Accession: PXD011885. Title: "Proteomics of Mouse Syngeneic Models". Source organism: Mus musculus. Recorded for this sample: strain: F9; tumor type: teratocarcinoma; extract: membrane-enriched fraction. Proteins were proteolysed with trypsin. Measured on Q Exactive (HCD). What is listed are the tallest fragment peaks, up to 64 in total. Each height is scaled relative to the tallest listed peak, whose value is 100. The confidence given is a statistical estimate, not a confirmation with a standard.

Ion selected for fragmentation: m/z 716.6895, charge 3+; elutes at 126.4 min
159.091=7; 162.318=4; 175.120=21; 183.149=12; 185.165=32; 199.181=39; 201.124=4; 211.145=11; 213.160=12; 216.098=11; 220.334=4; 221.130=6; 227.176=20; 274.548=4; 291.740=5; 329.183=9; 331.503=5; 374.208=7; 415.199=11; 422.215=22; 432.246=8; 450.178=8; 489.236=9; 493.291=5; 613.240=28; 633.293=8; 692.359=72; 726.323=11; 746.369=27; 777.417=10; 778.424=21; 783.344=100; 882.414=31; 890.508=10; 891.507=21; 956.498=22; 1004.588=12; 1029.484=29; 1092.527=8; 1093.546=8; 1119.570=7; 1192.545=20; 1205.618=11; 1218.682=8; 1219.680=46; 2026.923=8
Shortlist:
  QSGSTTALPLYFVGLYC[Carbamidomethyl]DR (confidence 99%)
Modifications: carbamidomethylation on C17; Molecular formula: C96H146N24O30S; Monoisotopic mass: 2147.0357 Da; Backbone bonds with an ion: 11 of 18; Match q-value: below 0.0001; From protein: Large ribosomal subunit protein mL44 (Mrpl44, Q9CY73); Organism: Mus musculus; Observed mass: 2147.047 Da; Residues the ladder does not order: Q1-S2, G3-A7, P9-L10, C17-D18
Interpreted peaks: 783.344 y6, 882.414 y7, 1029.484 y8, 613.240 y4, 746.369 b8, 956.498 b10, 175.120 y1, 1192.545 y9, 183.149 int(LP-CO), 216.098 b2, 211.145 int(LP), 726.323 y5, 633.293 b7, 450.178 y3, 374.208 int(PLY), 1119.570 b11